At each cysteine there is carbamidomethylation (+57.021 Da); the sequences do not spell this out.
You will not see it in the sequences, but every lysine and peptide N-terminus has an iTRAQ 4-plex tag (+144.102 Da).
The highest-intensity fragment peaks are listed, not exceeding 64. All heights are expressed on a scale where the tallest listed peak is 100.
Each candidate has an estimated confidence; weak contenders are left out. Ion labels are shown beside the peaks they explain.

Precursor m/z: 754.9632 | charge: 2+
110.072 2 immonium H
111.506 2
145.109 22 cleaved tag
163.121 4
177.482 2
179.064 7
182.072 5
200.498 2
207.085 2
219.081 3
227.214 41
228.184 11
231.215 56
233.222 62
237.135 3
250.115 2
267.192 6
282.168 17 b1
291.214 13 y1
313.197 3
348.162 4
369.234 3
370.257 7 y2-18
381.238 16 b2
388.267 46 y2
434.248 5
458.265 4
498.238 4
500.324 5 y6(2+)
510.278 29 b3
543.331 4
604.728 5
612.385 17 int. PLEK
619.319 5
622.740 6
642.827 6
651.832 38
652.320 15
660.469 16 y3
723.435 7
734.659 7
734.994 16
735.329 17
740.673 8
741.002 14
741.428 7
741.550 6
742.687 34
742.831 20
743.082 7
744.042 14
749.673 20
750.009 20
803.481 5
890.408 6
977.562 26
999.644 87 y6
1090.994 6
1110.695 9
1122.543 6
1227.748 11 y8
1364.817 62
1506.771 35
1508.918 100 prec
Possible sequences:
1) HVEPLEKPK | 0.99
PTMs: only the fixed ones; Mass error: +2.0 ppm; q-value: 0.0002; Protein: DNA topoisomerase 1 (topA, A0AB74E9J4); Position in protein: 673-681; Protein's organism: Neisseria gonorrhoeae; Measured neutral mass: 1507.912 Da

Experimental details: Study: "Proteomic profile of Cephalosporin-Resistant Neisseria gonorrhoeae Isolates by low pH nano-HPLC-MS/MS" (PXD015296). Sample from Neisseria gonorrhoeae. Sample details: material: cells; medium: GC agar; time: 20 h growth; extract: whole-cell lysate, tryptic peptides; itraq channels: reference strain ATCC 49226 (114) and three cephalosporin-resistant clinical isolates (115, 116, 117). Proteins were digested with trypsin. Data were collected on Q Exactive.